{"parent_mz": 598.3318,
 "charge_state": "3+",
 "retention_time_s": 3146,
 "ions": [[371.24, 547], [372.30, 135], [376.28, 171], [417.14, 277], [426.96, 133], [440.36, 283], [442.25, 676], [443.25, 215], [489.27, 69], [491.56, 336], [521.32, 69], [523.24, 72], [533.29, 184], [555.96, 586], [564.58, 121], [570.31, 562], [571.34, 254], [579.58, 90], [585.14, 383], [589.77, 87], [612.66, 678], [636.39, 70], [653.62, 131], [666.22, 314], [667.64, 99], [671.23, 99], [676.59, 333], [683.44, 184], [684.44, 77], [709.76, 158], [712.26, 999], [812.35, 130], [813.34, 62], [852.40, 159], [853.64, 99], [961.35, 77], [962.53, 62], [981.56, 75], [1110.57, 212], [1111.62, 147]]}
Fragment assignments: 371.24 y3; 372.30 y3 M+1; 426.96 b5 2+; 440.36 b2; 442.25 y4; 443.25 y4 M+1; 491.56 b6 2+; 555.96 b7 2+; 564.58 y9 2+; 570.31 y5; 571.34 y5 M+1; 612.66 b8 2+; 676.59 b9 2+; 683.44 y6; 684.44 y6 M+1; 712.26 b10 2+; 812.35 y7; 813.34 y7 M+1; 852.40 b5; 981.56 b6; 1110.57 b7; 1111.62 b7 M+1
Possible peptides:
- (+229.16)-PLPEWEELQAPVR: high, 99%
PTMs: a TMT 6/10/11-plex tag on the N-terminus
Elemental formula: C80[13C]4H130N19[15N]O23
Theoretical neutral mass: 1791.9722 Da
Matched intensity: 73%
Bonds covered: 8 of 12
Protein: GRB2-associated-binding protein 1 (GAB1, Q13480)
Organism: Homo sapiens
Measured neutral mass: 1791.974 Da
Order not shown by the fragments: P1-L2, P3-E4, P11-R13

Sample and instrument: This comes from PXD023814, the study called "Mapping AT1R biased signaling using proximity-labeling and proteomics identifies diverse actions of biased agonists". The sample was prepared from Homo sapiens. Conditions of this sample: material: cells (streptavidin-enriched proximity-labeled proteins); genotype: doxycycline-inducible AT1R-APEX overexpression; extract: biotin-streptavidin enrichment; method: TMT multiplexed labeling, Orbitrap. The digestion used trypsin. The peptide ions were fragmented by CID. Fragment masses are of low resolution, good to about 0.5 m/z.